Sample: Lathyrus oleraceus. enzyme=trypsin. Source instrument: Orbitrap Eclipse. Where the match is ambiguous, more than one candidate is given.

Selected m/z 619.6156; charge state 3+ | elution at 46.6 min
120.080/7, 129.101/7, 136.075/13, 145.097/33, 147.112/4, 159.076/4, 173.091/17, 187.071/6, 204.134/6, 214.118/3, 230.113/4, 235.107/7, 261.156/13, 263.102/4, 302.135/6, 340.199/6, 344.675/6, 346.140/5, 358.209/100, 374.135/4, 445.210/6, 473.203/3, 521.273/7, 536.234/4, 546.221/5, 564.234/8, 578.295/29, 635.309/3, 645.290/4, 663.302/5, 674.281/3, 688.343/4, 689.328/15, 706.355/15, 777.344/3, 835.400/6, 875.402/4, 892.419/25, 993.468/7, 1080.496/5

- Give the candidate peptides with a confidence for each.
  1. TAEN(+0.98)FVNSTGEQGYPGGK: 0.95

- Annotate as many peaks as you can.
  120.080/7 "immonium F", 129.101/7 "y1-H2O", 136.075/13 "immonium Y", 145.097/33 "a2", 147.112/4 "y1", 159.076/4 "internal TG", 173.091/17 "b2", 187.071/6 "internal GE", 204.134/6 "y2", 214.118/3 "internal VN", 230.113/4 "?", 235.107/7 "internal N(+0.98)F-CO", 261.156/13 "y3", 263.102/4 "internal N(+0.98)F", 302.135/6 "b3", 340.199/6 "y4-H2O", 344.675/6 "?", 346.140/5 "?", 358.209/100 "y4", 374.135/4 "?", 445.210/6 "?", 473.203/3 "?", 521.273/7 "y5", 536.234/4 "a5", 546.221/5 "b5-H2O", 564.234/8 "b5", 578.295/29 "y6", 635.309/3 "a6", 645.290/4 "b6-H2O", 663.302/5 "b6", 674.281/3 "?", 688.343/4 "?", 689.328/15 "y7-NH3", 706.355/15 "y7", 777.344/3 "b7", 835.400/6 "y8", 875.402/4 "y9-NH3", 892.419/25 "y9", 993.468/7 "y10", 1080.496/5 "y11"

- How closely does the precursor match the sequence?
  Using the theoretical m/z of 619.6148, one obtains an error of +1.4 ppm.

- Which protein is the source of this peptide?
  Chlorophyll a-b binding protein, chloroplastic (KIW84_015744, A0A9D5BRN9, Pisum sativum), residues 183 to 200 (shared; other genes: 1).